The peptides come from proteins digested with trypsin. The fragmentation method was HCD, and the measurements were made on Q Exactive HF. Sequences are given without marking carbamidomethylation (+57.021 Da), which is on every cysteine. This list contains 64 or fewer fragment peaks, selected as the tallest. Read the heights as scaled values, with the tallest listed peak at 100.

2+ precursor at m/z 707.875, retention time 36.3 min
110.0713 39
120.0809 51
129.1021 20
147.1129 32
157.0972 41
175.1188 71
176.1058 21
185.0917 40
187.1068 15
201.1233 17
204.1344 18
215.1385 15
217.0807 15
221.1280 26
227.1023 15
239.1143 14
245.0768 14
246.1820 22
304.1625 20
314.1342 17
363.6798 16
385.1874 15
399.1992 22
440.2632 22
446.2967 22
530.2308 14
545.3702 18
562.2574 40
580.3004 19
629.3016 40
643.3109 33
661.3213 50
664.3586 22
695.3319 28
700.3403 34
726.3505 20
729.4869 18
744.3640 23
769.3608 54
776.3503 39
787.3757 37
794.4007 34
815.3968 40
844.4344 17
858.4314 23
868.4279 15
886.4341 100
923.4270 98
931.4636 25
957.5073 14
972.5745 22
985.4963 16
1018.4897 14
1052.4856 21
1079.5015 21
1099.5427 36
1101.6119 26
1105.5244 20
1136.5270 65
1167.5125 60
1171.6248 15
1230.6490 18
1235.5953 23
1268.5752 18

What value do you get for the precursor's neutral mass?
The neutral mass is 1413.735 Da, from (m/z − 1.00728) × 2.

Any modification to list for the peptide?
Modifications to report: none.

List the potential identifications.
SPEENEAIVSIVK (confidence 0.99)

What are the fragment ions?
y1-H2O 129.1021, y1 147.1129, a2 157.0972, b2 185.0917, y2 246.1820, b3 314.1342, y4 446.2967, y5 545.3702, y12++ 664.3586, y7 729.4869, y9 972.5745, y10 1101.6119, y11 1230.6490
Probable co-eluting peptide: HTFSGVASVESSSGEAFHVGK, charge 3, m/z 707.34; its peaks: y2 204.1344, b2 239.1143, y4 440.2632, b6 629.3016, b7 700.3403, b8 787.3757, y8 844.4344, y9 931.4636, y10 1018.4897, y11 1105.5244